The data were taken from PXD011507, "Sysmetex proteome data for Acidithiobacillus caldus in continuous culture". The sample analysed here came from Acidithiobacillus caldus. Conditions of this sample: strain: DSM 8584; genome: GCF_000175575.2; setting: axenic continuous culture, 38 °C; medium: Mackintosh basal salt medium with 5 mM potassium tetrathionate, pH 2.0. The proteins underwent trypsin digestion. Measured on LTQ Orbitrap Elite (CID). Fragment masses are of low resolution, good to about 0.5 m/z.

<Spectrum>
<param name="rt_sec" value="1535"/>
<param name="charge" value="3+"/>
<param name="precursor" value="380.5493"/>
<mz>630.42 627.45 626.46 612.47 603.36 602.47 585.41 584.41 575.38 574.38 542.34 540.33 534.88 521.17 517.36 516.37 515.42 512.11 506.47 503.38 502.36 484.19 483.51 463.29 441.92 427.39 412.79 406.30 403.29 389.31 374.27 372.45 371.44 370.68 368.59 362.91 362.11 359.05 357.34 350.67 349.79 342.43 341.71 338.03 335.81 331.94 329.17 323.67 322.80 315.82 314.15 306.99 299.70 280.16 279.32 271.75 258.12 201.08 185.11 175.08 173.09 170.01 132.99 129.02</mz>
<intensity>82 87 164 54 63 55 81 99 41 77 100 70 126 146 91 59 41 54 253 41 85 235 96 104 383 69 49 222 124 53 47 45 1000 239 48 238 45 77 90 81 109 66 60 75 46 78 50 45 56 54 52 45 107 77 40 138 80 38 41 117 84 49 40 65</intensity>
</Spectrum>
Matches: {"AGEALRPAAAGR": 0.99}
PTMs: none; Chemical formula: C47H82N18O15; Theoretical neutral mass: 1138.6207 Da; Matched intensity: 28%; Bond coverage: 8 of 11; Neutral mass: 1138.626 Da
Fragment ions: 441.92 y9^2; 506.47 y10^2; 406.30 y8^2; 271.75 y6^2; 534.88 y11^2; 175.08 y1; 349.79 y7^2; 299.70 b6^2; 542.34 y6; 483.51 b11^2; 258.12 b3; 129.02 b2; 329.17 b4; 374.27 y4